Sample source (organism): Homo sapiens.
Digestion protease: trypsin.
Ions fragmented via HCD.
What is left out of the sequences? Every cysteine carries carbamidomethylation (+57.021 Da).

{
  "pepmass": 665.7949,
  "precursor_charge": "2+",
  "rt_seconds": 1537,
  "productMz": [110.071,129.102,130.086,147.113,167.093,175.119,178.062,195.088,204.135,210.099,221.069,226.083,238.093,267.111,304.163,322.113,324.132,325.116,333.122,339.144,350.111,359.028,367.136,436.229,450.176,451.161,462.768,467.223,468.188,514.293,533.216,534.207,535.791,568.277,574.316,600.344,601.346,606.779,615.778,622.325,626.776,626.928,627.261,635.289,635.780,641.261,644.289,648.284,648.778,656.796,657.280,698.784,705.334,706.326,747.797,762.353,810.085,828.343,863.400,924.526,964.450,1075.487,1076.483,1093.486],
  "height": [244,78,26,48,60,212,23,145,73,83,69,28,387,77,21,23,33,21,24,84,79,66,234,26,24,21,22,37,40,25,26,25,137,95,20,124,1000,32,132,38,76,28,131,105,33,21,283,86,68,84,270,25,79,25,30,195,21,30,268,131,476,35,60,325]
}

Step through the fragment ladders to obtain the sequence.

From precursor m/z 665.7949 and charge 2+, the neutral mass comes to 1329.575 Da.

y ions read from the C-terminal end; the starting point is water plus a proton (19.018):
y1 175.119: +156.101 = R
y2 304.163: +129.044 = E
y3 467.223: +163.060 = Y
y4 568.277: +101.054 = T
y5 705.334: +137.057 = H
y6 762.353: +57.019 = G
y7 863.400: +101.047 = T
y8 964.450: +101.050 = T
y9 1093.486: +129.036 = E
What remains between the final y ion and the whole peptide (MH+)? 237.10 = a gap (residues unknown)

b series, read from the N-terminus, starting from a proton (1.007):
b? 238.093: +237.086 = a gap (residues unknown)
b? 367.136: +129.043 = E
b? 468.188: +101.052 = T

Partial sequence: (237.086 Da)ETTGHTYER.

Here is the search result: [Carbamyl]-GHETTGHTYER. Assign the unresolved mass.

The gap of 237.086 is [Carbamyl]-GH, calculated 237.086.
The peptide's calculated mass is 1329.570 Da.

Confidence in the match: 0.99
Labelled peaks: y1 (175.119); y2 (304.163); y3 (467.223); y4 (568.277); y5 (705.334); y6 (762.353); y7 (863.400); y8 (964.450); y9 (1093.486); y10^2 (615.778); b2 (238.093); b3 (367.136); b4 (468.188); y9-H2O (1075.487); y10-H2O^2 (606.779); b4-H2O (450.176); a2 (210.099); a3 (339.144); prec-H2O^2 (656.796); prec-NH3^2 (657.280); internal GH-CO (167.093); internal GH (195.088); internal HE (267.111); H immonium (110.071)